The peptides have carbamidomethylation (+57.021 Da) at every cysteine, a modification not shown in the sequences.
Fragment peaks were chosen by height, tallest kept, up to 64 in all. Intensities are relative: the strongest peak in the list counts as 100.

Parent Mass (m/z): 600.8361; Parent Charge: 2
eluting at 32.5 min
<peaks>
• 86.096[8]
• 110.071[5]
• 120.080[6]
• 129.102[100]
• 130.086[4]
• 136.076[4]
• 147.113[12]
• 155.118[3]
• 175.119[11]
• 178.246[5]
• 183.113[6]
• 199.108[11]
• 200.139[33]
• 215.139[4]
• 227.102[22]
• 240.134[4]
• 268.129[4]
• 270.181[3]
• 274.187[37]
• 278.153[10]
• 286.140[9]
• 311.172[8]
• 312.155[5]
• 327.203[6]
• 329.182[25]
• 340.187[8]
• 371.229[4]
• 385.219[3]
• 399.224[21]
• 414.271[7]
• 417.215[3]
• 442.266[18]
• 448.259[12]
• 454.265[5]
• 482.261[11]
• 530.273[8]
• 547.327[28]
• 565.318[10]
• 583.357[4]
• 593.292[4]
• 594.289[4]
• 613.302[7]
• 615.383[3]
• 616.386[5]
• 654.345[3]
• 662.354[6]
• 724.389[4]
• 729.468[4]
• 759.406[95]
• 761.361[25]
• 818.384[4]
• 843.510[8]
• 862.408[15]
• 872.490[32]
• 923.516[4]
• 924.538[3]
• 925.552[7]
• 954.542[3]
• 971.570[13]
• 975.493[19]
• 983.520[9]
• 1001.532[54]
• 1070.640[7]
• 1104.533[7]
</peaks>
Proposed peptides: {"AKELPDVGLMK": "high"}
Modified residues: none
Precursor mass error: -0.6 ppm
Bond coverage: 9 of 10
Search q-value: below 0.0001
Neutral mass: 1199.658 Da
Order not fixed by the main ion series: G8-L9
Fragment annotation: 86.096 immonium L/I, 129.102 y1-H2O, 130.086 y1-NH3, 147.113 y1, 183.113 b2-NH3, 200.139 b2, 270.181 VGL internal, 278.153 y2, 311.172 b3-H2O, 312.155 b3-NH3, 329.182 b3, 340.187 ELP internal, 371.229 KEL internal, 414.271 a4, 442.266 b4, 448.259 y4, 482.261 PDVGL internal, 547.327 y5, 565.318 y10++, 613.302 PDVGLM internal, 654.345 b6, 662.354 y6, 759.406 y7, 872.490 y8, 923.516 b9, 983.520 y9-H2O, 1001.532 y9

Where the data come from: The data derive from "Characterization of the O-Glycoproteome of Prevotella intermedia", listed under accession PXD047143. Material from Prevotella intermedia ATCC 25611 = DSM 20706 was analysed. Conditions of this sample: strain: ATCC 25611. Proteins were cut into peptides with trypsin. Acquired on Orbitrap Fusion Lumos.